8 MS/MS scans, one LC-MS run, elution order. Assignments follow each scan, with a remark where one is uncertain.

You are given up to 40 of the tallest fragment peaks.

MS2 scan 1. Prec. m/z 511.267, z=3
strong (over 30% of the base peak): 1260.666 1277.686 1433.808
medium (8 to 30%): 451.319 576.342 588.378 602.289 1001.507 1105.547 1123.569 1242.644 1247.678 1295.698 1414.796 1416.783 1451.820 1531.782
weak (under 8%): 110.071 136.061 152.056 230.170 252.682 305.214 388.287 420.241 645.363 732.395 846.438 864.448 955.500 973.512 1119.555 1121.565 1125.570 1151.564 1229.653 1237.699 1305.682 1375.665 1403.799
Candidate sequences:
- (tmtpro)-RDS(ph)SNHK(tmtpro) (prob. 0.55)
- (tmtpro)-RDSS(ph)NHK(tmtpro) (prob. 0.35)
Explained peaks for the first candidate: 110.071: imm H, 305.214: cleaved tag, 451.319: y1, 576.342: b2, 588.378: y2, 645.363: b3-H3PO4, 732.395: b4-H3PO4, 846.438: b5-H3PO4, 973.512: y6-H3PO4, 1531.782: parent

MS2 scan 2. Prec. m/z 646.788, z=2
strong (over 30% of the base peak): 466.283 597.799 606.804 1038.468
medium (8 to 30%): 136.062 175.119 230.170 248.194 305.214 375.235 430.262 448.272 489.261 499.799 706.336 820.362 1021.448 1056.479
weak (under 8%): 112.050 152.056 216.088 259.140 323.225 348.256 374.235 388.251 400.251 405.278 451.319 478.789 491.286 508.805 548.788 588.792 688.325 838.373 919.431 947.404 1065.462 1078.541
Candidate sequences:
- (tmtpro)-S(ph)DSEDVTR (prob. 0.99)
Explained peaks: 175.119: y1, 259.140: y2-NH3, 305.214: cleaved tag, 375.235: y3, 489.261: b2-H3PO4, 597.799: parent-H3PO4++, 688.325: y6-H2O, 706.336: y6, 820.362: b5-H3PO4, 919.431: b6-H3PO4

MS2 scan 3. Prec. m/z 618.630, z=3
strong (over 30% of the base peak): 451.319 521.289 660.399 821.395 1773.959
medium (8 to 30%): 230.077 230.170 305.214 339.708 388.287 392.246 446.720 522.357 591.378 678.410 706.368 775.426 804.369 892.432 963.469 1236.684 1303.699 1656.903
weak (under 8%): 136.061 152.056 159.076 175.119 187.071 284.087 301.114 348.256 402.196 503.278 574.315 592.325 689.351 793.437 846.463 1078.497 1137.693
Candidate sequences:
- (tmtpro)-SEANDAADSS(ph)AK(tmtpro) (prob. 0.98)
Explained peaks: 159.076: int. DA-CO, 187.071: int. DA, 230.077: int. ND, 301.114: int. AND, 305.214: cleaved tag, 339.708: y4-H3PO4++, 392.246: b1, 451.319: y1, 503.278: b2-H2O, 521.289: b2, 522.357: y2, 574.315: b3-H2O, 591.378: y3-H3PO4, 592.325: b3, 678.410: y4-H3PO4, 689.351: y3, 706.368: b4, 793.437: y5-H3PO4, 804.369: b5-NH3, 821.395: b5, 892.432: b6, 963.469: b7, 1078.497: b8

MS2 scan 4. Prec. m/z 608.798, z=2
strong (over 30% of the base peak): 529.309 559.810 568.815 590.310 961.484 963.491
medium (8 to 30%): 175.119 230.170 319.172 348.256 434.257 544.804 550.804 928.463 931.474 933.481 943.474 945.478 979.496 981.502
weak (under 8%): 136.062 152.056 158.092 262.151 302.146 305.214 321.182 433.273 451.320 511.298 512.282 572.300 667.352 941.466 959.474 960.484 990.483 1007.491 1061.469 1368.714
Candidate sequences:
- (tmtpro)-ESS(ph)PLGSR (prob. 0.85)
- (tmtpro)-ES(ph)SPLGSR (prob. 0.15)
Explained peaks for the first candidate: 158.092: y1-NH3, 175.119: y1, 262.151: y2, 302.146: y3-NH3, 305.214: cleaved tag, 319.172: y3, 434.257: b1, 511.298: y5-H2O, 512.282: y5-NH3, 529.309: y5, 559.810: parent-H3PO4++, 590.310: b3-H3PO4

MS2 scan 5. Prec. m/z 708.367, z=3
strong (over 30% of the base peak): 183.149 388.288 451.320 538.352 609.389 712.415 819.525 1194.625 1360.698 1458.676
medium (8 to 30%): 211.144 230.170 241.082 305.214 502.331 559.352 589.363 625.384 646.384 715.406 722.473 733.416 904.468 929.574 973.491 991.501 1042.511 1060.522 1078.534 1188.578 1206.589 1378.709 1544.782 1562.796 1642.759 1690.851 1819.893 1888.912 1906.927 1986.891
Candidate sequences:
- (ac)-S(ph)ESGSK(tmtpro)SSQPLASK(tmtpro) (prob. 0.50)
- (ac)-SESGS(ph)K(tmtpro)SSQPLASK(tmtpro) (prob. 0.20)
- (ac)-SES(ph)GSK(tmtpro)SSQPLASK(tmtpro) (prob. 0.15)
- (ac)-SESGSK(tmtpro)S(ph)SQPLASK(tmtpro) (prob. 0.05)
Explained peaks for the first candidate: 183.149: int. PL-CO, 211.144: int. PL, 241.082: b2-H3PO4, 305.214: cleaved tag, 451.320: y1, 538.352: y2, 609.389: y3, 722.473: y4, 819.525: y5, 904.468: b6-H3PO4, 929.574: y6-H2O, 991.501: b7-H3PO4, 1078.534: b8-H3PO4, 1206.589: b9-H3PO4

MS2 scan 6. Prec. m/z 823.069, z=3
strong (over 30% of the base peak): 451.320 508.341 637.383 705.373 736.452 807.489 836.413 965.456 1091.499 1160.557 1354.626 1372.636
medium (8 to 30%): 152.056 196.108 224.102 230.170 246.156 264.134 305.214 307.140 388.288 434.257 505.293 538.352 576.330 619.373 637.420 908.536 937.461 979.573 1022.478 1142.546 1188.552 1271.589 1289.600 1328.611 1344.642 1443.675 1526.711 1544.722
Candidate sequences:
- (tmtpro)-EAAEMEGS(ph)PTTATAVEGK(tmtpro) (prob. 0.95)
Explained peaks: 305.214: cleaved tag, 434.257: b1, 451.320: y1, 505.293: b2, 508.341: y2, 576.330: b3, 619.373: y3-H2O, 637.383: y3, 705.373: b4, 736.452: y4, 807.489: y5, 836.413: b5, 908.536: y6, 937.461: a6, 965.456: b6, 979.573: y7, 1022.478: b7, 1091.499: b8-H3PO4, 1188.552: b9-H3PO4, 1289.600: b10-H3PO4

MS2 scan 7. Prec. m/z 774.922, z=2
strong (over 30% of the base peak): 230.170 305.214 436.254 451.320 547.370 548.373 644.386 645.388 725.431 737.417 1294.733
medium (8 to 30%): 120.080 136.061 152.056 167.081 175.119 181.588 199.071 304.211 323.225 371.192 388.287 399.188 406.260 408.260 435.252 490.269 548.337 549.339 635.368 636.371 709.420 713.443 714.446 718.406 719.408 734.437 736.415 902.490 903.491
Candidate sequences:
- (tmtpro)-MISTPS(ph)PK(tmtpro) (prob. 0.99)
Explained peaks: 305.214: cleaved tag, 408.260: a1, 436.254: b1, 451.320: y1, 548.373: y2, 549.339: b2, 636.371: b3, 709.420: a4, 714.446: y4-H3PO4, 719.408: b4-H2O, 737.417: b4, 903.491: b6-H3PO4

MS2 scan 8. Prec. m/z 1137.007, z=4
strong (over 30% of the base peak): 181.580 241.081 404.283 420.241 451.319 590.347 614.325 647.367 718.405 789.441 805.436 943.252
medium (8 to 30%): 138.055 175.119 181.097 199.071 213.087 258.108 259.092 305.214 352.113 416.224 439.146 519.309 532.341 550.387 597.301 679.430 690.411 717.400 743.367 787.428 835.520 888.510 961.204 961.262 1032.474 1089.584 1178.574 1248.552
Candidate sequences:
- (tmtpro)-DVAGASW(ox)GNVSGEEEEEEDGPAVLVEQLT(ph)DSAMEPTGPSR (prob. 0.45)
- (tmtpro)-DVAGASWGNVSGEEEEEEDGPAVLVEQLTDS(ph)AM(ox)EPTGPSR (prob. 0.30)
- (tmtpro)-DVAGASWGNVSGEEEEEEDGPAVLVEQLT(ph)DSAM(ox)EPTGPSR (prob. 0.10)
Explained peaks for the first candidate: 175.119: y1, 241.081: int. EE-H2O, 258.108: int. EQ, 259.092: int. EE, 305.214: cleaved tag, 416.224: y4, 420.241: b1, 519.309: b2, 590.347: b3, 597.301: y6-NH3, 614.325: y6, 647.367: b4, 690.411: a5, 718.405: b5, 743.367: y7, 787.428: b6-H2O, 805.436: b6, 1032.474: y10, 1178.574: b9

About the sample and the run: Sample source (organism): Mus musculus. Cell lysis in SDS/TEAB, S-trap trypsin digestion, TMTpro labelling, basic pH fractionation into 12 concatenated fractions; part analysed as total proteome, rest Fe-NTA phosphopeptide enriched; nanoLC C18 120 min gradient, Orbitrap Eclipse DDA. Conditions of this sample: material: chondrocytes; extract: phosphopeptide enriched (Fe-NTA); fraction: 07. The proteins were cleaved with trypsin.